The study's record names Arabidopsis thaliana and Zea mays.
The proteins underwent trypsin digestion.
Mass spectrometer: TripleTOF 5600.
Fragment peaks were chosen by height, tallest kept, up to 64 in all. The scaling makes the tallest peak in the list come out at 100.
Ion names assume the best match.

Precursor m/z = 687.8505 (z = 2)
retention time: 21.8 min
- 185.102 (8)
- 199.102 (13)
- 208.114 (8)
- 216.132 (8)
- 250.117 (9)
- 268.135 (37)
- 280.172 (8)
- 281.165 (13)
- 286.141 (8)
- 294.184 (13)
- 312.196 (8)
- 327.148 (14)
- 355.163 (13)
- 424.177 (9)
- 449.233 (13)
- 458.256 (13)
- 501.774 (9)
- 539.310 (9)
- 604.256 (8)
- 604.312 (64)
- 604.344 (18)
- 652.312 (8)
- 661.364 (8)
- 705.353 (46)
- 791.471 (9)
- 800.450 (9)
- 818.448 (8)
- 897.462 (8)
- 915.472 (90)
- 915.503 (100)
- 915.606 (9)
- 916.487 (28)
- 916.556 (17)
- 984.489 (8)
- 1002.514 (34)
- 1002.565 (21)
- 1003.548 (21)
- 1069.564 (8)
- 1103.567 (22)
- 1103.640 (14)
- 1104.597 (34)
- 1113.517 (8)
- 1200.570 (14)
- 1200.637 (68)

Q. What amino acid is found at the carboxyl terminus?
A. Arginine (R)

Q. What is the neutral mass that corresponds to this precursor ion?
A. With 1.00728 as the proton mass, (m/z − 1.00728) × 2 = 1373.686 Da.

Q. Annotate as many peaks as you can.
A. y6 at 604.312, y7 at 705.353, y8 at 818.448, y9 at 915.503, y9^2 at 458.256, y10 at 1002.514, y10^2 at 501.774, y11 at 1103.567, y12 at 1200.637, b13 at 1200.570, y8-18 at 800.450, y9-18 at 897.462, y9-18^2 at 449.233, y10-18 at 984.489, b4-18 at 355.163, internal SPT-18 at 268.135, internal SPT at 286.141, internal PLT-18 at 294.184, internal PLT at 312.196

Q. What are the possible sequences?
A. SSPTSPLTPSSSAR (prob. 99%)

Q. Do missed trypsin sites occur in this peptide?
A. Count: 0.

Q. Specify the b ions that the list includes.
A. b13.

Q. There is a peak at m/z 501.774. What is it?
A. The m/z 501.774 peak is y10^2, meaning the last 10 residues (SPLTPSSSAR), charge 2+.